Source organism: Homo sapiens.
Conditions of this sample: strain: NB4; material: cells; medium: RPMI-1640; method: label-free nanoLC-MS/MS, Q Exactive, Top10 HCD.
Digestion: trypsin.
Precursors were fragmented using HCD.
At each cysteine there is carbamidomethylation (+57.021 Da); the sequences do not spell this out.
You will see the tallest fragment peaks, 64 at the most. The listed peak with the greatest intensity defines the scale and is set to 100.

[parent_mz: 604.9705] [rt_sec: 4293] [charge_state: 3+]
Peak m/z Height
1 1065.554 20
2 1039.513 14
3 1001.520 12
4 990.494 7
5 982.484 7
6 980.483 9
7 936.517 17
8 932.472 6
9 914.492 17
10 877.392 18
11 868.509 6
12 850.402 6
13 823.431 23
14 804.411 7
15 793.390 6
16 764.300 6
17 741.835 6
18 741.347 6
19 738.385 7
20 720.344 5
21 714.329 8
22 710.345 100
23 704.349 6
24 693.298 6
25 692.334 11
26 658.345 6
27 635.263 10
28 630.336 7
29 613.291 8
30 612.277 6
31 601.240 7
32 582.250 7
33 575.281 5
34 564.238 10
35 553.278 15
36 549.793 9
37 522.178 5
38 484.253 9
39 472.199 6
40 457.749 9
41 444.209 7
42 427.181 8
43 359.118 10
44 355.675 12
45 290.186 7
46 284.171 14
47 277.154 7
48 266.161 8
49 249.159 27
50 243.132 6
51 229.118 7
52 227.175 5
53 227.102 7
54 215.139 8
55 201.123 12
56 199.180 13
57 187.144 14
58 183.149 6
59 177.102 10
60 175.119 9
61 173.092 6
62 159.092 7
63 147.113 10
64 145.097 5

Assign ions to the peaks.
147.113  y1 +K
284.171  y2 +H
484.253  y4 +AQ[Deamidated]
613.291  y5 +E
710.345  y6 +P
355.675  y6^2
823.431  y7 +L
936.517  y8 +L
1065.554  y9 +E
850.402  y15^2
277.154  b2 +IY
635.263  b6
877.392  b8 +IE
266.161  y2-H2O
692.334  y6-H2O
249.159  a2
199.180  internal LL-CO
201.123  internal DI-CO
215.139  internal IE-CO
227.102  internal PE
227.175  internal LL
229.118  internal DI
243.132  internal IE
359.118  internal GADD
427.181  internal PEAQ[Deamidated]
564.238  internal PEAQ[Deamidated]H

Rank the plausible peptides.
{"IYGADDIELLPEAQ[Deamidated]HK": 0.99}